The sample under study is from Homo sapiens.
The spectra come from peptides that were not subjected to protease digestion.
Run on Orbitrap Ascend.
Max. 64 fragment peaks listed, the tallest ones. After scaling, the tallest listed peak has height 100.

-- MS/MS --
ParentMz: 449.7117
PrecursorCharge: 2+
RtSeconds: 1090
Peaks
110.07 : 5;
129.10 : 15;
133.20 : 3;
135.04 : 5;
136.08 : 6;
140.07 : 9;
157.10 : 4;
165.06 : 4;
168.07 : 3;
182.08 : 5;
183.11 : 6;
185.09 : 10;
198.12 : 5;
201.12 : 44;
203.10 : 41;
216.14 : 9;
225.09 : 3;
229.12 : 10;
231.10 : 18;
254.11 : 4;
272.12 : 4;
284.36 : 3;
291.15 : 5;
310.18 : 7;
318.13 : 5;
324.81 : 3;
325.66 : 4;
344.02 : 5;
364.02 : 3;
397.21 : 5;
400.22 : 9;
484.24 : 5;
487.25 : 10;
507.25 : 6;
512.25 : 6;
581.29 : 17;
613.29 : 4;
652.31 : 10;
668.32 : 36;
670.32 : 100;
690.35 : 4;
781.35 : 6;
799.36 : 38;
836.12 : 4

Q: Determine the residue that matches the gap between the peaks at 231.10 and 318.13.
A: A residue mass of 87.03, that of serine (S), matches the observed gap of 87.03.

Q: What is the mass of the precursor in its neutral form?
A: 897.409 Da, obtained as 2 × (m/z − 1.00728).

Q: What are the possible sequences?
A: TESPSSKY
Probability correct: 0.99
Lower-ranked matches: none

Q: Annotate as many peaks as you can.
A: immonium Y at 136.08 | y1 at 182.08 | a2 at 203.10 | b2 at 231.10 | internal SPS-H2O at 254.11 | internal SPS at 272.12 | y5^2+ at 291.15 | y2 at 310.18 | b3 at 318.13 | y6-H2O^2+ at 325.66 | y3 at 397.21 | internal PSSK at 400.22 | y4 at 484.24 | y5 at 581.29 | y6 at 668.32

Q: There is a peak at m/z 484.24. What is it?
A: The annotation at m/z 484.24 is y4, which stands for the last 4 residues (SSKY), charge 1+.

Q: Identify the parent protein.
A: KATNB1-like protein 1 (KATNBL1, Q9H079), residues 133 to 140.